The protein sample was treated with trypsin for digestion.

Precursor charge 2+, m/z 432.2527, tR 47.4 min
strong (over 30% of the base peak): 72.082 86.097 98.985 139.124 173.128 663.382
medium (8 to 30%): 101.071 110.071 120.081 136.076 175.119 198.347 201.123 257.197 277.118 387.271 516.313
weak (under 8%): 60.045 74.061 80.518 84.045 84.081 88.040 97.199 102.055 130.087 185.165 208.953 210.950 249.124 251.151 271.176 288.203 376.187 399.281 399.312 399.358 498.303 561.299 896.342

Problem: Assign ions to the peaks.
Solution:
72.082  V immonium
74.061  a1
84.045  E-H2O immonium
86.097  L/I immonium
102.055  E immonium
120.081  F immonium
173.128  a2
175.119  y1
201.123  b2
249.124  int(FE-CO)
271.176  y2-NH3
277.118  int(FE)
288.203  y2
376.187  int(VFE)
387.271  y3
498.303  y4-H2O
516.313  y4
663.382  y5

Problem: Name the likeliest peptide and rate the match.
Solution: {"TVFEVLR": "99%"}